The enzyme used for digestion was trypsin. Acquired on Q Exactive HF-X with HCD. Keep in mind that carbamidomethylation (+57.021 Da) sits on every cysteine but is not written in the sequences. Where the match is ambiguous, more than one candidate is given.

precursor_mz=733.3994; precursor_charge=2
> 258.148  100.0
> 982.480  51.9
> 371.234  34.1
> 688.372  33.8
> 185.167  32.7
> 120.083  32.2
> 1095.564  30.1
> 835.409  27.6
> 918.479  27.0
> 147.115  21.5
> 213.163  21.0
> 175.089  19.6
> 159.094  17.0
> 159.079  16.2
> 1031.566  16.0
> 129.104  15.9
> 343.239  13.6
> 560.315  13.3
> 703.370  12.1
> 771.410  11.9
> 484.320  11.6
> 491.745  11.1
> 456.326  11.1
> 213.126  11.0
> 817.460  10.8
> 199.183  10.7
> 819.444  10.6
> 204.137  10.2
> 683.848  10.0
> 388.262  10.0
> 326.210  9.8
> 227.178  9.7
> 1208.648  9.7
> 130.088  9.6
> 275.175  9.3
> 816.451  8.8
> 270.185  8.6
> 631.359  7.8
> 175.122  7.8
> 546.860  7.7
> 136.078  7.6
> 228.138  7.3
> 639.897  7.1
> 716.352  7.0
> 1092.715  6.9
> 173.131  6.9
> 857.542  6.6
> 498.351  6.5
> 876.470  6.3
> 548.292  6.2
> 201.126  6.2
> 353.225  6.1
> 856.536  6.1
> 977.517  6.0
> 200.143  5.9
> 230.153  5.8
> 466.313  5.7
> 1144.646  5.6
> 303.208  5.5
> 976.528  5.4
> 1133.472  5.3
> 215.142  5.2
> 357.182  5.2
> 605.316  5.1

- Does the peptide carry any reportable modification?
  Yes, the following: oxidation on M7.

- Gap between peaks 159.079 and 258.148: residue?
  The match is valine (V): gap 99.069, residue mass 99.068.

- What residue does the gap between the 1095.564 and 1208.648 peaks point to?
  For a gap of 113.084, the match is leucine or isoleucine (L/I), with residue mass 113.084.

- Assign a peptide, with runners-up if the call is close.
  1. TGVLLFM[Oxidation]GAGDIQK 0.99

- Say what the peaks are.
  258.148 is b3 | 982.480 is y9 | 371.234 is b4 | 688.372 is y7 | 185.167 is VL-CO internal | 120.083 is immonium F | 1095.564 is y10 | 835.409 is y8 | 918.479 is y9-CH4SO | 147.115 is y1 | 213.163 is VL internal | 159.079 is b2 | 1031.566 is y10-CH4SO | 129.104 is y1-H2O | 343.239 is a4 | 560.315 is y5 | 771.410 is y8-CH4SO | 484.320 is b5 | 491.745 is y9++ | 456.326 is a5 | 199.183 is LL-CO internal | 388.262 is y3 | 227.178 is LL internal | 1208.648 is y11 | 130.088 is y1-NH3 | 275.175 is y2 | 270.185 is GVL internal | 548.292 is y10++ | 353.225 is b4-H2O | 230.153 is a3 | 466.313 is b5-H2O | 1144.646 is y11-CH4SO | 357.182 is DIQ internal

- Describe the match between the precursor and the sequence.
  Taking 733.3896 as the calculated m/z, the error equals +13.4 ppm.